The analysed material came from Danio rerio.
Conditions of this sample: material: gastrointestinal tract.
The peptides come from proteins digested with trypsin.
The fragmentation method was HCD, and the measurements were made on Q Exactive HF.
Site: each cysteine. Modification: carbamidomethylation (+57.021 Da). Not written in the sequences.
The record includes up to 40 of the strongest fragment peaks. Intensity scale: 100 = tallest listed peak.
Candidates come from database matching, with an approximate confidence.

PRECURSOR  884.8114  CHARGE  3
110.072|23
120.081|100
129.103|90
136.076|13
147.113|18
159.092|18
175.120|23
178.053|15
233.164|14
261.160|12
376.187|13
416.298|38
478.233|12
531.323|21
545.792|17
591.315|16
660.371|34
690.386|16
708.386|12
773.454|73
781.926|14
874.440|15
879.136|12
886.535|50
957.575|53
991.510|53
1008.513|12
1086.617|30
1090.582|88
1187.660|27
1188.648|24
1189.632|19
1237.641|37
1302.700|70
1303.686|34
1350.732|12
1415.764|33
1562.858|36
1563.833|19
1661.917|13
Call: KFSDIVDSVVFIDTEALIEDLRK, very high
Molecular formula: C120H194N28O39 | Intensity explained: 84% | Backbone bonds with an ion: 16 of 22 | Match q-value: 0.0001 | From protein: Apolipoprotein Bb, tandem duplicate 1 isoform X1 (apobb.1, A0A8M2B7H0) | Taxon: Danio rerio | Order not fixed by the main ion series: K1-D4, D7-V9, L21-R22
Fragment annotation: immonium F (120.081), y1-H2O (129.103), y1 (147.113), FI-CO internal (233.164), FI internal (261.160), FID internal (376.187), y3 (416.298), b4 (478.233), y4 (531.323), b10^2+ (545.792), b5 (591.315), y5 (660.371), b6 (690.386), y12^2+ (708.386), y6 (773.454), y13^2+ (781.926), b8-H2O (874.440), precursor-NH3^3+ (879.136), y7 (886.535), y8 (957.575), b9 (991.510), y9 (1086.617), b10 (1090.582), y10 (1187.660), b11 (1237.641), y11 (1302.700), b12 (1350.732), y12 (1415.764), y13 (1562.858), y14 (1661.917)